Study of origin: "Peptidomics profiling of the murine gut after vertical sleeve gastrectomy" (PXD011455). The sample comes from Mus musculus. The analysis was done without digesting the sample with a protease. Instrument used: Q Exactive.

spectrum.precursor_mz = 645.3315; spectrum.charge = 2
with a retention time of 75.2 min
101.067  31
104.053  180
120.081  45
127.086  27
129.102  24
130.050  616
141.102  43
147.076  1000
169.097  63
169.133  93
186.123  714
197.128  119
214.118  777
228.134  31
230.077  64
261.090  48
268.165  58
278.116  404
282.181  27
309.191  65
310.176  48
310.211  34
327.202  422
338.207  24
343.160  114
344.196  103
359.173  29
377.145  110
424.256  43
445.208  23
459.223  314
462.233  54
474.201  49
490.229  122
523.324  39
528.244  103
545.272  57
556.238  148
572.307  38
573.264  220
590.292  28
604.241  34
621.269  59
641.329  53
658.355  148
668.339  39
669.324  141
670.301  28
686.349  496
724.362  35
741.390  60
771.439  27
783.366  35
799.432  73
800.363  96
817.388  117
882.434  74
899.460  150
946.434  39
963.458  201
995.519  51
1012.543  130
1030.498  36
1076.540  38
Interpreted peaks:
y(1) 147.076
y(2) 278.116
y(8) 963.458
y(9) 1076.540
b(2) 214.118
b(3) 327.202
b(4) 424.256
b(5) 523.324
b(8) 899.460
b(9) 1012.543
y(1)-NH3 130.050
y(2)-NH3 261.090
y(8)-NH3 946.434
b(3)-H2O 309.191
b(3)-NH3 310.176
b(8)-NH3 882.434
b(9)-NH3 995.519
a(2) 186.123
int(PV-CO) 169.133
int(PV) 197.128
int(NL) 228.134
int(DN) 230.077
int(VLP) 310.211
int(DNL) 343.160
int(PVF) 344.196
int(NLM) 359.173
int(FDN) 377.145
int(PVFD) 459.223
int(DNLM) 474.201
int(FDNL) 490.229
int(PVFDN) 573.264
int(PVFDNL) 686.349
imm M 104.053
imm F 120.081
Best match: NVLPVFDNLMQ 99%
Elemental formula: C58H92N14O17S
Monoisotopic mass: 1288.6486 Da
Error: -0.1 ppm
Bonds covered: 7 of 10
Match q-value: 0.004
Neutral mass: 1288.648 Da